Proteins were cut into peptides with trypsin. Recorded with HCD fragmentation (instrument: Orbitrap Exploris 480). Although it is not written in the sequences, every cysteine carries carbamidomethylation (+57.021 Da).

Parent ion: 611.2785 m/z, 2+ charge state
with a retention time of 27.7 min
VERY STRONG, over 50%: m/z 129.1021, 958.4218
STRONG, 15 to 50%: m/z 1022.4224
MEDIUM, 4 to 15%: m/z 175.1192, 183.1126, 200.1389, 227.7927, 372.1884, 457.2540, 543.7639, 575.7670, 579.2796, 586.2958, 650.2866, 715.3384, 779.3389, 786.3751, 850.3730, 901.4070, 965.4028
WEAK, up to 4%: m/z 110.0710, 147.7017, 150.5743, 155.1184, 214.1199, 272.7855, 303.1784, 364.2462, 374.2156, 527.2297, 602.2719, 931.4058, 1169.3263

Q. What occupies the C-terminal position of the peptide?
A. Arginine, R.

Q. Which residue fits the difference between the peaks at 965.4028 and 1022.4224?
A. Taking the difference yields 57.0196, in agreement with glycine (G), residue mass 57.0215.

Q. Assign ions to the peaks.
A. y9-CH4SO 958.4218 | y9 1022.4224 | p-CH4SO 2+ 579.2796 | y7-CH4SO 786.3751 | b2 200.1389 | y10-CH4SO 2+ 543.7639 | y10 2+ 575.7670 | y7 850.3730 | y8-CH4SO 901.4070 | y1 175.1192 | y6 779.3389 | y6-CH4SO 715.3384 | y5-CH4SO 586.2958 | b4 372.1884 | y4-CH4SO 457.2540 | b2-NH3 183.1126 | y8 965.4028 | y3 374.2156 | p-H2O 2+ 602.2719 | y2 303.1784

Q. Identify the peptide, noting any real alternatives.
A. AKGDAEEM(ox)AQR
How sure: 0.99

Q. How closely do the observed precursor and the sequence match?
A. A theoretical m/z of 611.2801 puts the error at -2.5 ppm.

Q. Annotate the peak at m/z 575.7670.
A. m/z 575.7670 = y10 2+; the last 10 residues (KGDAEEMAQR), charge 2+.

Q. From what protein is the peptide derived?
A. Band 4.1-like protein 2 (Epb41l2, O70318), residues 124 to 134.

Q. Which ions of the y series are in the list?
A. y1, y2, y3, y6, y7, y8, y9 and y10.